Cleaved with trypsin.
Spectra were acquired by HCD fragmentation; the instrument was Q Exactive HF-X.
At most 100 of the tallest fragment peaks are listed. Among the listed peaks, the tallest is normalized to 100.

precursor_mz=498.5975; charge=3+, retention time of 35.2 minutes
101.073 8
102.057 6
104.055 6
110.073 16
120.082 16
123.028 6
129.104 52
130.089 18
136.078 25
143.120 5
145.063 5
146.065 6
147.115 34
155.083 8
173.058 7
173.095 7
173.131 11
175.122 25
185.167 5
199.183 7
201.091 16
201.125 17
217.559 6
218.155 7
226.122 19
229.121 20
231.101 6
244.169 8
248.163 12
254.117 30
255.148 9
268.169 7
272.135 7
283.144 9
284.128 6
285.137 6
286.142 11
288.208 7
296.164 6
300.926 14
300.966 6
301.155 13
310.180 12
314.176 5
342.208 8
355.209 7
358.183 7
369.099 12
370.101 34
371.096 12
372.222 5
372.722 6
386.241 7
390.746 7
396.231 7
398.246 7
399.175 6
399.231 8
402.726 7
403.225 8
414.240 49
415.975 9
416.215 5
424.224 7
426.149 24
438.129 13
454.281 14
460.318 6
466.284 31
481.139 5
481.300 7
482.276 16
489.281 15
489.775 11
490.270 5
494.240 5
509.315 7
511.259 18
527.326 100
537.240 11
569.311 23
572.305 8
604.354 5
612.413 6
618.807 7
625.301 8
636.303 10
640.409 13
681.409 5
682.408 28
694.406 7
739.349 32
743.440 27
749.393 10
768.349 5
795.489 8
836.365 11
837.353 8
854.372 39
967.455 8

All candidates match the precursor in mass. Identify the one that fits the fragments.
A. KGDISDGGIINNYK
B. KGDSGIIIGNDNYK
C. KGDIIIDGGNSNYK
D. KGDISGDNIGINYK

C: KGDIIIDGGNSNYK. Matches (b and y ions) = 5 for A, 4 for B, 12 for C and 5 for D.

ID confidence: 99%
Peak labels: [(147.115, "y1"), (310.180, "y2"), (424.224, "y3"), (511.259, "y4"), (625.301, "y5"), (739.349, "y7"), (854.372, "y8"), (967.455, "y9"), (301.155, "b3"), (414.240, "b4"), (527.326, "b5"), (640.409, "b6"), (129.104, "y1-18"), (130.089, "y1-17"), (836.365, "y8-18"), (837.353, "y8-17"), (283.144, "b3-18"), (284.128, "b3-17"), (396.231, "b4-18"), (509.315, "b5-18"), (612.413, "a6"), (286.142, "int. GDI"), (342.208, "int. DII"), (399.231, "int. GDII"), (136.078, "imm(Y)")]